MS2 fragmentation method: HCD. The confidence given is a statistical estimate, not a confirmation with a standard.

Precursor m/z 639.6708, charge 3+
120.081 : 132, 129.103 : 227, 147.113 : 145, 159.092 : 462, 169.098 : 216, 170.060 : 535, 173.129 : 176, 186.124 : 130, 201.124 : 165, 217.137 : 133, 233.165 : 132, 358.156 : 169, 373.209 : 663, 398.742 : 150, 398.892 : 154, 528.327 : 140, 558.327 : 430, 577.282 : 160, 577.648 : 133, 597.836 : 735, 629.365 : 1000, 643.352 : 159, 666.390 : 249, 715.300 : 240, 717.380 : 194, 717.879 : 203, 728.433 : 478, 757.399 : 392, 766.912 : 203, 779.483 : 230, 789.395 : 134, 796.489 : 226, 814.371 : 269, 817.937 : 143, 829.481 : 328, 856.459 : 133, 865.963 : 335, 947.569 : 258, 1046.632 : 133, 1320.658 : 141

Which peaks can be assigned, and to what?
y1-H2O 129.103 | y1 147.113 | immonium W 159.092 | int TV-CO 173.129 | int GK 186.124 | int TV 201.124 | y3 373.209 | y5 558.327 | y17 3+ 577.648 | y6 629.365 | y14 2+ 717.380 | y14 2+ isotope 717.879 | y7 728.433 | y15 2+ 766.912 | y8 829.481 | y17 2+ 865.963 | y13 1320.658

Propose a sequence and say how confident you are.
  WPTVLSESSTTVAGKPEK: confident